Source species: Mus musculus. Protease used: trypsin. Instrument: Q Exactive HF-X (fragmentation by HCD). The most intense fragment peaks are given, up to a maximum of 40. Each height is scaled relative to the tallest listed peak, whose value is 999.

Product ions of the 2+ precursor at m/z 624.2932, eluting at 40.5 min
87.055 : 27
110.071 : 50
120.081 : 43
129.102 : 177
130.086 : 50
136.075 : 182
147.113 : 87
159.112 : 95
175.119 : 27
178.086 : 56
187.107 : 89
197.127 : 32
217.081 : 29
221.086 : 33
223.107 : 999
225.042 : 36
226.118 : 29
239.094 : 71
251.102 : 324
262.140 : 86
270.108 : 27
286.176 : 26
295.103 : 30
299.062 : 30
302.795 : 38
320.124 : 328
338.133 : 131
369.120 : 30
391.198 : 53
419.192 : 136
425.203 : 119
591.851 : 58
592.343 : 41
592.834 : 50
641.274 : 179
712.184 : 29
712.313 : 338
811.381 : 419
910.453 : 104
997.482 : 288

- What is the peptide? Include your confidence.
  SYSVVASEYDK (confident)

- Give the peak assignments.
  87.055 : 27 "unknown"
110.071 : 50 "unknown"
120.081 : 43 "unknown"
129.102 : 177 "y(1)-18"
130.086 : 50 "y(1)-17"
136.075 : 182 "imm Y"
147.113 : 87 "y(1)"
159.112 : 95 "internal-SV-28"
175.119 : 27 "unknown"
178.086 : 56 "unknown"
187.107 : 89 "internal-SV"
197.127 : 32 "unknown"
217.081 : 29 "internal-SE"
221.086 : 33 "unknown"
223.107 : 999 "a(2)"
225.042 : 36 "unknown"
226.118 : 29 "unknown"
239.094 : 71 "unknown"
251.102 : 324 "b(2)"
262.140 : 86 "y(2)"
270.108 : 27 "unknown"
286.176 : 26 "internal-SVV"
295.103 : 30 "unknown"
299.062 : 30 "unknown"
302.795 : 38 "unknown"
320.124 : 328 "b(3)-18"
338.133 : 131 "b(3)"
369.120 : 30 "unknown"
391.198 : 53 "unknown"
419.192 : 136 "b(4)-18"
425.203 : 119 "y(3)"
591.851 : 58 "unknown"
592.343 : 41 "unknown"
592.834 : 50 "unknown"
641.274 : 179 "y(5)"
712.184 : 29 "unknown"
712.313 : 338 "y(6)"
811.381 : 419 "y(7)"
910.453 : 104 "y(8)"
997.482 : 288 "y(9)"

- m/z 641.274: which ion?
  m/z 641.274 = y(5); the last 5 residues (SEYDK), charge 1+.